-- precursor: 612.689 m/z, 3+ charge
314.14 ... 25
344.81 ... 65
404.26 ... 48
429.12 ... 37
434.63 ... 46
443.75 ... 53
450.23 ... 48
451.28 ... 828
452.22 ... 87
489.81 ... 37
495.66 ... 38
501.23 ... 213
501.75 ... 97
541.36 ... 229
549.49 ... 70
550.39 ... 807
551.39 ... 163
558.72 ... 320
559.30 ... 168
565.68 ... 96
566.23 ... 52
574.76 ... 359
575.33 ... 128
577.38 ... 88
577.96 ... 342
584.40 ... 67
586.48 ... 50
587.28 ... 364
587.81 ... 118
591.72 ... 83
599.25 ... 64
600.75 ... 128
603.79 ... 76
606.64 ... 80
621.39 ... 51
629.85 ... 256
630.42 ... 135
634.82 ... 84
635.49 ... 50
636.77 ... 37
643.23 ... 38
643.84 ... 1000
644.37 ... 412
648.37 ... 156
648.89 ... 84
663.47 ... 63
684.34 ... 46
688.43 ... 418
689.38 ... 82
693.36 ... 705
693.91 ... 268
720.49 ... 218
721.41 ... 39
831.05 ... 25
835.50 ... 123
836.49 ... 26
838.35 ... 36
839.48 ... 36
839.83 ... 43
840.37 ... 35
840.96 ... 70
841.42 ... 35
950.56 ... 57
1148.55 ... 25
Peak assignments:
451.28 y1
550.39 y2
663.47 y3
720.49 y4
835.50 y5
950.56 y6
1148.55 y8
574.76 y8^2
648.37 y9^2
404.26 b1
541.36 b2
688.43 b3
344.81 b3^2
443.75 b5^2
501.23 b6^2
558.72 b7^2
587.28 b8^2
643.84 b9^2
693.36 b10^2
634.82 b9-18^2
684.34 b10-18^2
452.22 y1 13C
551.39 y2 13C
689.38 b3 13C
721.41 y4 13C
836.49 y5 13C
Ranked matches:
- (tmtpro)-VHFPTDDGLVK(tmtpro), probability 0.99
PTMs: a TMTpro tag on the N-terminus and a TMTpro tag on K11 | Formula: C72[13C]14H136N16[15N]4O23 | Calculated monoisotopic mass: 1835.0438 Da | Bonds covered: 9 of 10 | Source protein: Methionine ABC transporter ATP-binding protein (KY5_5632, A0A291QFT4) | Position in protein: 33-43 | Taxon: Streptomyces formicae | Precursor neutral mass: 1835.045 Da | Residues whose order the peaks leave open: P4-T5

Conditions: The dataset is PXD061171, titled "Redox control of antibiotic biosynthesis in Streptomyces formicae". The origin of the sample is Streptomyces formicae. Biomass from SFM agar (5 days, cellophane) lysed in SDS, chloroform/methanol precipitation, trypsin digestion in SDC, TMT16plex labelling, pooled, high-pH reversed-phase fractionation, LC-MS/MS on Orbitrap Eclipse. Conditions of this sample: material: whole-cell biomass; medium: SFM agar; time: 5 days growth. Cleavage enzyme: trypsin. Instrument: Orbitrap Eclipse; fragmentation: CID. The fragment scans are low resolution (about ±0.5 m/z).